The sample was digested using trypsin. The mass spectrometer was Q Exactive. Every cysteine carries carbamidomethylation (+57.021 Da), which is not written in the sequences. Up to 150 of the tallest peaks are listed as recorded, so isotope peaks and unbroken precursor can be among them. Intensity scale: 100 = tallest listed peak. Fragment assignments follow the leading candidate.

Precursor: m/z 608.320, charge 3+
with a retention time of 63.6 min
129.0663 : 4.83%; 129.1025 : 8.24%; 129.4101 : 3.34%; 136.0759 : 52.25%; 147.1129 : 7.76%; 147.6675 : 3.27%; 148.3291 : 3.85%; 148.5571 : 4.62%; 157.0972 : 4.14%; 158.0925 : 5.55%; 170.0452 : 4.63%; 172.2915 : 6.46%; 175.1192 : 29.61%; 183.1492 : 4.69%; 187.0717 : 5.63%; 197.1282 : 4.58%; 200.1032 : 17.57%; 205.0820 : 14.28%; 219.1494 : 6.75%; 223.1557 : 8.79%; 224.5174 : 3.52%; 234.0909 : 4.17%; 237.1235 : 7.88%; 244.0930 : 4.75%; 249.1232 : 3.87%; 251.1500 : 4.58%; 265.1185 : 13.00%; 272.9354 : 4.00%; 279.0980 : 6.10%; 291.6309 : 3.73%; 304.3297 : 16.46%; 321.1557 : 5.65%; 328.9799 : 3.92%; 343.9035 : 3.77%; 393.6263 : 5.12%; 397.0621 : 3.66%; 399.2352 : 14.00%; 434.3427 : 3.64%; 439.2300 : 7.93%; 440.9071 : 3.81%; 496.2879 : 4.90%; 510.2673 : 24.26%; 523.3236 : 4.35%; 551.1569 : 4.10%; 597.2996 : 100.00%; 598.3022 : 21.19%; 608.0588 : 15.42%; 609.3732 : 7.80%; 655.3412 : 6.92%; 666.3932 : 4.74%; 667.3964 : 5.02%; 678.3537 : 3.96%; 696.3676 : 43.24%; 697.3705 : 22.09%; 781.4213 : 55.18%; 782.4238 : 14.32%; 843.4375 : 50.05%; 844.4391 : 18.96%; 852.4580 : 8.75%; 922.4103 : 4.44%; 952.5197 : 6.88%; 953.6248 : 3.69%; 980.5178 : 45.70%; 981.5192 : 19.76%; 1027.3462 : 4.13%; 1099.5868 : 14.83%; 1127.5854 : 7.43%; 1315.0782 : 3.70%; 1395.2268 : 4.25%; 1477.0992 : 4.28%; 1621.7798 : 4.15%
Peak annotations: 175.1192 -> y1 +R, 439.2300 -> y3 +TY, 510.2673 -> y4 +A, 597.2996 -> y5 +S, 696.3676 -> y6 +V, 843.4375 -> y7 +F, 399.2352 -> b3 +LRE, 496.2879 -> b4 +P, 666.3932 -> b6 +LG, 781.4213 -> b7 +D, 852.4580 -> b8 +A, 980.5178 -> b9 +Q, 1127.5854 -> b10 +F, 158.0925 -> y1-17, 321.1557 -> y2-17, 678.3537 -> y6-18, 952.5197 -> a9, 1099.5868 -> a10, 187.0717 -> internal-DA, 200.1032 -> internal-AQ, 237.1235 -> internal-TY-28, 244.0930 -> internal-GDA, 265.1185 -> internal-TY, 136.0759 -> imm. Y, 598.3022 -> y5 13C, 697.3705 -> y6 13C, 782.4238 -> b7 13C, 844.4391 -> y7 13C, 981.5192 -> b9 13C
Best match: LREPLGDAQFVSATYR (prob. 0.99)
Modified residues: none | Explained intensity: 73% | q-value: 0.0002 | Precursor neutral mass: 1821.938 Da